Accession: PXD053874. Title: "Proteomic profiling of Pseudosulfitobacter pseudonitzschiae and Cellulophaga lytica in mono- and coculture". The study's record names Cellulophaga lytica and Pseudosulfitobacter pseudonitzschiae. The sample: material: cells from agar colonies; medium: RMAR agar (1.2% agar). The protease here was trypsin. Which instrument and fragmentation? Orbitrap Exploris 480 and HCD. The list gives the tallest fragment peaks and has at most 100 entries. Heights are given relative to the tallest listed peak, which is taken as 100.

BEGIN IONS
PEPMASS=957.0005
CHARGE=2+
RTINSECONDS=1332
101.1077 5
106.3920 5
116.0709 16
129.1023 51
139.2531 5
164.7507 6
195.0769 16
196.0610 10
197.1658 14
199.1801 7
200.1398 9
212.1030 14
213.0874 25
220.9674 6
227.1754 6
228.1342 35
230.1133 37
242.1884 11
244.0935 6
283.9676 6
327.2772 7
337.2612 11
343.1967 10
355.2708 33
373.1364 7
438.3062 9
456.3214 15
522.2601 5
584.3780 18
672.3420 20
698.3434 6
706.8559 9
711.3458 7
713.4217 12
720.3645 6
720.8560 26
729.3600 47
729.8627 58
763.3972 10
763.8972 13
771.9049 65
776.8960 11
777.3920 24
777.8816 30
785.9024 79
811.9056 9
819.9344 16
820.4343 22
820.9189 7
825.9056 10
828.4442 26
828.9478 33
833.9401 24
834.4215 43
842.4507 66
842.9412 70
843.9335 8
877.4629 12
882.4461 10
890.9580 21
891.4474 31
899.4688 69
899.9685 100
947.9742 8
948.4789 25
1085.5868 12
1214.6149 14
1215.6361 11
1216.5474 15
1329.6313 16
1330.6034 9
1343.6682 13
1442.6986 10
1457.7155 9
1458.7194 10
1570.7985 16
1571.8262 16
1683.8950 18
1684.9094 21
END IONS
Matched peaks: 116.0709 = y(1) +P, 230.1133 = y(2) +N, 343.1967 = y(3) +I, 1329.6313 = y(11), 242.1884 = b(2) +KI, 355.2708 = b(3) +I, 456.3214 = b(4) +T, 584.3780 = b(5) +Q, 713.4217 = b(6) +E, 842.4507 = b(7) +E, 1085.5868 = b(9) +DK, 1214.6149 = b(10) +E, 1343.6682 = b(11) +E, 672.3420 = b(11)²⁺, 1457.7155 = b(12) +N, 729.3600 = b(12)²⁺, 1570.7985 = b(13) +I, 785.9024 = b(13)²⁺, 1683.8950 = b(14) +I, 899.4688 = b(15)²⁺ +N, 212.1030 = y(2)-H2O, 213.0874 = y(2)-NH3, 337.2612 = b(3)-H2O, 438.3062 = b(4)-H2O, 720.3645 = b(12)-H2O²⁺, 720.8560 = b(12)-NH3²⁺, 776.8960 = b(13)-H2O²⁺, 777.3920 = b(13)-NH3²⁺, 833.9401 = b(14)-NH3²⁺, 890.9580 = b(15)-NH3²⁺, 101.1077 = a(1), 327.2772 = a(3), 948.4789 = prec-NH3²⁺, 199.1801 = II-CO internal, 200.1398 = NI-CO internal, 227.1754 = II internal, 228.1342 = NI internal, 244.0935 = EN internal, 373.1364 = EEN internal, 729.8627 = b(12)²⁺ isotope, 899.9685 = b(15)²⁺ isotope, 1458.7194 = b(12) isotope, 1684.9094 = b(14) isotope
Proposed peptide: KIITQEEDKEENIINP - almost certain, 99%
Elemental formula: C82H137N21O31 | Monoisotopic mass: 1911.9789 Da | Error: +3.9 ppm | Share of listed intensity explained: 61% | Protein match: Peptidase M23 (Celly_1080, F0REV4) | Measured neutral mass: 1911.986 Da | Stretches of unproven order: K1-I2, D8-K9